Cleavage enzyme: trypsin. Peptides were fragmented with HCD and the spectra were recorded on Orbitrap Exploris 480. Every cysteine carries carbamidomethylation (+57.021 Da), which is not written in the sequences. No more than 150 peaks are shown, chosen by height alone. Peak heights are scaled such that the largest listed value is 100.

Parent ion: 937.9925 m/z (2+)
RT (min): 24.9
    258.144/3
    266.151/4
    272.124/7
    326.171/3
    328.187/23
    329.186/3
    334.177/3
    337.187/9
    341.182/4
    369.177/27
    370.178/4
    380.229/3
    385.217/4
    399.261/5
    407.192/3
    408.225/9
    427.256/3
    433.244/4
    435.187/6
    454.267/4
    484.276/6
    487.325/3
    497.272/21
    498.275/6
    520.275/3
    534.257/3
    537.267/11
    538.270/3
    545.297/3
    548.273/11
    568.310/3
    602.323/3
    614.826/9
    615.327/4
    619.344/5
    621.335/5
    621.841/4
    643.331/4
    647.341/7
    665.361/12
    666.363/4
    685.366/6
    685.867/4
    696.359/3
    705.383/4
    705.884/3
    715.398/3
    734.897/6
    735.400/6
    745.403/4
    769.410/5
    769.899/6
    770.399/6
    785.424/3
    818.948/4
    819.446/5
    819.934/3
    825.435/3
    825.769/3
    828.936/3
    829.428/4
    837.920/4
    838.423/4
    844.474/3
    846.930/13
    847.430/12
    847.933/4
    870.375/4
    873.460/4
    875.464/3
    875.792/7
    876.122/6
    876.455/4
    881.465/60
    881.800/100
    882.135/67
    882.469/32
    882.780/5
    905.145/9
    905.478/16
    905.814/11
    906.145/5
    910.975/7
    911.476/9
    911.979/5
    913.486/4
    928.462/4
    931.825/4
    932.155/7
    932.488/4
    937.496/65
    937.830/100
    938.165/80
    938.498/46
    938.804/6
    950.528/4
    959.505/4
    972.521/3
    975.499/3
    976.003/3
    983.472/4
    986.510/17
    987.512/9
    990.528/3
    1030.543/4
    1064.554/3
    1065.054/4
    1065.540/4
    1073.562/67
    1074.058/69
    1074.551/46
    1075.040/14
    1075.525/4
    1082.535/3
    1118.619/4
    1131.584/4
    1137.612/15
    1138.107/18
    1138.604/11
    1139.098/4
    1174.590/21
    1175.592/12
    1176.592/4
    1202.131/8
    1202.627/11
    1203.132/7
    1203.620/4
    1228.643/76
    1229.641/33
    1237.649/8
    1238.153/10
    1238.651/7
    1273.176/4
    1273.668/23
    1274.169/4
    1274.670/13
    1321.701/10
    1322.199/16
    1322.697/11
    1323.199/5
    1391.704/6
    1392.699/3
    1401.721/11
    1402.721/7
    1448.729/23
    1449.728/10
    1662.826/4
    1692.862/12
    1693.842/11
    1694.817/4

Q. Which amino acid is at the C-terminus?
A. Lysine, symbol K.

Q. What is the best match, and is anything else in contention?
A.
1. LVDVGYPTADEEVQIVK: 0.99

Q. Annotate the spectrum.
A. int DVG (272.124), b3 (328.187), a4 (399.261), b4 (427.256), int DVGY (435.187), b5 (484.276), y4 (487.325), y11^2 (614.826), y11^2 13C (615.327), a6 (619.344), b6 (647.341), y12^2 (696.359), y7 (844.474), y8 (959.505), y9 (1030.543), y10 (1131.584), y11 (1228.643), y11 13C (1229.641), y12 (1391.704), y12 13C (1392.699), y13 (1448.729), y13 13C (1449.728), y15 (1662.826)

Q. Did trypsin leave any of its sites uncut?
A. None.

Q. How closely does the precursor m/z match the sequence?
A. The m/z should be 937.9909 in theory, so the error is +1.7 ppm.